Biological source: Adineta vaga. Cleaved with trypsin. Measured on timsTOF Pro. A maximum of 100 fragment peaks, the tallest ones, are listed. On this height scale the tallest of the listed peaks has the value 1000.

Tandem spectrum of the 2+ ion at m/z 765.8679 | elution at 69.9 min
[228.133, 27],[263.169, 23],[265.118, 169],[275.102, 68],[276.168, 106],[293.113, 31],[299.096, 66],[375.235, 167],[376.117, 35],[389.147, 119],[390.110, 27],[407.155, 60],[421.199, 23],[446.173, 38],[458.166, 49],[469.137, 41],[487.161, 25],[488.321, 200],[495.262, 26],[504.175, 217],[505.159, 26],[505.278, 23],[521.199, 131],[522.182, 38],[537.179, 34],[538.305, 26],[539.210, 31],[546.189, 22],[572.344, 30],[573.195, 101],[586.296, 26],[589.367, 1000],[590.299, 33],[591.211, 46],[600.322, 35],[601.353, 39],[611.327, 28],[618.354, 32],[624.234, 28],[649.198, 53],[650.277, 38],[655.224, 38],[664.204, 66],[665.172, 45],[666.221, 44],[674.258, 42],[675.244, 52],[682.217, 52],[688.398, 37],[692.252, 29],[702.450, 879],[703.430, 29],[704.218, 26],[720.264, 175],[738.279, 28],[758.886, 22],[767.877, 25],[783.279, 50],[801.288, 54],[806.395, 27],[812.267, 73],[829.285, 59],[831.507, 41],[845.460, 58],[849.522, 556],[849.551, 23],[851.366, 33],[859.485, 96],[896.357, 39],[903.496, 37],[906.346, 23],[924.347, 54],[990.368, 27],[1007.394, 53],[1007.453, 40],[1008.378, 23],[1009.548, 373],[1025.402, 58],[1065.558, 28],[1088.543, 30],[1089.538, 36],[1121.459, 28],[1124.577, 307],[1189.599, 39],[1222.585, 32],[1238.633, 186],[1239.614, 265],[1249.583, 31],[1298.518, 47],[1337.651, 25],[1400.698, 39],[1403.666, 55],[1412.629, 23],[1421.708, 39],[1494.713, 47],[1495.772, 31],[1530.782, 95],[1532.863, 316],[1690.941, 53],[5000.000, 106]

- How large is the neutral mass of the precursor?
  First m/z − 1.00728, then × 2: 1529.721 Da.

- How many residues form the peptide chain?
  The peptide is 12 residues long.

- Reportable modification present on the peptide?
  Yes. Modification entry: carbamidomethylation on C5.

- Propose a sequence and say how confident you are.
  EYNDC[Carbamidomethyl]FITLVTR, 0.99

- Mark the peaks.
  m/z 265.118: a_2
m/z 275.102: b_2-H2O
m/z 276.168: y_2
m/z 293.113: b_2
m/z 375.235: y_3
m/z 389.147: b_3-H2O
m/z 390.110: internal NDC[Carbamidomethyl]
m/z 407.155: b_3
m/z 488.321: y_4
m/z 504.175: b_4-H2O
m/z 505.159: b_4-NH3
m/z 505.278: y_8++
m/z 522.182: b_4
m/z 537.179: internal NDC[Carbamidomethyl]F
m/z 572.344: y_5-NH3
m/z 589.367: y_5
m/z 664.204: b_5-H2O
m/z 682.217: b_5
m/z 702.450: y_6
m/z 801.288: a_6
m/z 812.267: b_6-NH3
m/z 829.285: b_6
m/z 831.507: y_7-H2O
m/z 849.522: y_7
m/z 924.347: b_7-H2O
m/z 1009.548: y_8
m/z 1025.402: b_8-H2O
m/z 1124.577: y_9
m/z 1238.633: y_10

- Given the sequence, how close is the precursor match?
  Theoretical m/z 765.8665; mass error +1.8 ppm.

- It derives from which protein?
  Uncharacterized protein (EDS130_LOCUS28612, A0A815AX07, Adineta ricciae), residues 386 to 397; it is shared, with other genes numbering 3.

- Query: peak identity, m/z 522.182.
  The peak at m/z 522.182 is the ion b_4, which here means the first 4 residues (EYND), charge 1+.

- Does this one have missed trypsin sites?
  Zero missed sites.